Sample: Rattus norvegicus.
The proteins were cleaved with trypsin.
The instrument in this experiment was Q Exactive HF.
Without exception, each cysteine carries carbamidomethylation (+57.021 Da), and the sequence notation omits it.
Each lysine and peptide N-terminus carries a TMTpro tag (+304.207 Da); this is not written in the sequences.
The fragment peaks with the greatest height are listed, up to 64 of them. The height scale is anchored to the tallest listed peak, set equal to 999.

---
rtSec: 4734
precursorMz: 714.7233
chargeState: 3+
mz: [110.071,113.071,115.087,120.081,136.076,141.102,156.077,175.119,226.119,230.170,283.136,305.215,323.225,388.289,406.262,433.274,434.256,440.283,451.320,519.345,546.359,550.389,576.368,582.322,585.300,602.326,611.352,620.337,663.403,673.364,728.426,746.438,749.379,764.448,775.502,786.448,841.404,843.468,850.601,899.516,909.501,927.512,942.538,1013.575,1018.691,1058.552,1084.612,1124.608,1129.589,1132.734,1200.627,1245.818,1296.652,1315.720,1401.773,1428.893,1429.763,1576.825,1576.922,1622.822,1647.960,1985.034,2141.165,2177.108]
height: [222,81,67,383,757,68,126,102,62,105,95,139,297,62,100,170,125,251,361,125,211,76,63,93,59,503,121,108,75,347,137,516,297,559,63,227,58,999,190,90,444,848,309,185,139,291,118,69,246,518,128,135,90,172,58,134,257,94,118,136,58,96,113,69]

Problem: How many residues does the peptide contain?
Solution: 19 residues.

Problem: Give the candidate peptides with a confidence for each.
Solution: TIGSTYMAAVGLAPTAGTR
P(correct): 0.99

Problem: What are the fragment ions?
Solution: 843.47 = y9, 927.51 = b6, 136.08 = imm(Y), 764.45 = b5, 746.44 = b5-H2O, 602.33 = y6, 909.50 = b6-H2O, 673.36 = y7, 942.54 = y10, 1058.55 = b7, 1129.59 = b8, 786.45 = y8, 1013.58 = y11, 305.22 = intact tag, 1200.63 = b9, 519.35 = b2, 1084.61 = y12, 175.12 = y1, 406.26 = b1, 899.52 = a6, 663.40 = b4, 576.37 = b3, 585.30 = y6-NH3

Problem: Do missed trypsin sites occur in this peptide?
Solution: No, none.

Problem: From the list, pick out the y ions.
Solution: y1, y6, y7, y8, y9, y10, y11 and y12.

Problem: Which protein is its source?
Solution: Adenylate cyclase type 1 (Adcy1, A0ABK0LB28), residues 920 to 938.